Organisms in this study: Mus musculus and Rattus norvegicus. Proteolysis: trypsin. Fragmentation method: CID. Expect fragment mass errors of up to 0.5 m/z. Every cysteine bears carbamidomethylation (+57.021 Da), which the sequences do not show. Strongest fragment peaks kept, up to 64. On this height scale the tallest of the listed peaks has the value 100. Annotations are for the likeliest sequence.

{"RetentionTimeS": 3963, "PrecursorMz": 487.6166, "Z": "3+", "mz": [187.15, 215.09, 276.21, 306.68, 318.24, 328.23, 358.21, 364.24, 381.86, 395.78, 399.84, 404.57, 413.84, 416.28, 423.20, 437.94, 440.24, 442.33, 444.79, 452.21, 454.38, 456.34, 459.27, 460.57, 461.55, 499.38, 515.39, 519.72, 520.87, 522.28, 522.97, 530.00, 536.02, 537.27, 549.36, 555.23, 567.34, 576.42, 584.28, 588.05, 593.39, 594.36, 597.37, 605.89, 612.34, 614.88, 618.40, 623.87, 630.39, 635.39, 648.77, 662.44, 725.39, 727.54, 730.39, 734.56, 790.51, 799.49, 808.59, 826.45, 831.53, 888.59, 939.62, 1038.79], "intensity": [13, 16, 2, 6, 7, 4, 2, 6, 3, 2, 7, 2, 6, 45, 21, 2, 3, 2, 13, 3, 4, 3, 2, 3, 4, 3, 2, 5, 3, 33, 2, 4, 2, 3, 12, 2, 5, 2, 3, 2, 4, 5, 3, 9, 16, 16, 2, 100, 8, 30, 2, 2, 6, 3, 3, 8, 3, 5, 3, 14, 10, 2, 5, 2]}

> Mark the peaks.
187.15 -> a2 | 215.09 -> b2 | 276.21 -> y2 | 318.24 -> y5 2+ | 328.23 -> b3 | 364.24 -> b8 2+ | 413.84 -> b9 2+ | 416.28 -> y7 2+ | 423.20 -> y3 | 444.79 -> y8 2+ | 454.38 -> b5-H2O | 522.28 -> y4 | 567.34 -> y11 2+ | 593.39 -> b12 2+ | 612.34 -> b7-H2O | 614.88 -> y12-H2O 2+ | 618.40 -> y5-NH3 | 623.87 -> y12 2+ | 630.39 -> b7 | 635.39 -> y5 | 727.54 -> b8 | 734.56 -> y6 | 826.45 -> b9 | 831.53 -> y7 | 888.59 -> y8 | 939.62 -> b10

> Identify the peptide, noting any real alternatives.
TILGSTGPVLVFEK, high

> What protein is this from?
Sodium-driven chloride bicarbonate exchanger (Slc4a10, Q5DTL9, Mus musculus), residues 564 to 577; the same sequence is also encoded elsewhere (other genes: 5).

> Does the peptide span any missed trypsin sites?
No, none.

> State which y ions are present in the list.
y2, y3, y4, y5, y6, y7, y8, y11 and y12.